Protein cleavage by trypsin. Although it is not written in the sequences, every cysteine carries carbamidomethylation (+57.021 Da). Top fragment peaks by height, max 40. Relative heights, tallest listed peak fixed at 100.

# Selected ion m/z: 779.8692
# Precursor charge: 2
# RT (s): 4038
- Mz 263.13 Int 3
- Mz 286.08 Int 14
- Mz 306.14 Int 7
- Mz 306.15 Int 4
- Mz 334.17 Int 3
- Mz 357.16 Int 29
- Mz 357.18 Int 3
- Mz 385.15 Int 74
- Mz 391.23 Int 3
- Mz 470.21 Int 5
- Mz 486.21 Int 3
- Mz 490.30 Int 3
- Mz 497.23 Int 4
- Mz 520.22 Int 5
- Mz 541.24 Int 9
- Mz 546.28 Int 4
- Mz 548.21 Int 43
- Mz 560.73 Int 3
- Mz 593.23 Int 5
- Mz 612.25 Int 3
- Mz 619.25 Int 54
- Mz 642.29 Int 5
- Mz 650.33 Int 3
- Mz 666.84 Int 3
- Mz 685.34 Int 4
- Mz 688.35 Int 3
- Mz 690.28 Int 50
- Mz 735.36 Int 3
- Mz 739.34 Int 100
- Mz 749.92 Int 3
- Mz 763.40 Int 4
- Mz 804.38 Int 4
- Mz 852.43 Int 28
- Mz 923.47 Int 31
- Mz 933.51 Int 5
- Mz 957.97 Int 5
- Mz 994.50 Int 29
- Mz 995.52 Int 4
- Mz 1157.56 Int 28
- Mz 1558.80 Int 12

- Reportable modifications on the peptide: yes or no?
  None.

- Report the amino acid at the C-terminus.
  Lysine, symbol K.

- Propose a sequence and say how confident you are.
  CAAVYAALPTAYCK
Probability: 99%
Next best: none

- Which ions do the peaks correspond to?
  - 470.21: y3
- 541.24: y4
- 642.29: y5
- 739.34: y6
- 852.43: y7
- 923.47: y8
- 994.50: y9
- 1157.56: y10
- 306.15: internal-YAA

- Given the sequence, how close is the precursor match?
  Using the theoretical m/z of 779.8733, one obtains an error of -5.2 ppm.

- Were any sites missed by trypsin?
  No.

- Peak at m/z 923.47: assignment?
  The ion at m/z 923.47 is y8, corresponding to the last 8 residues (ALPTAYCK), charge 1+.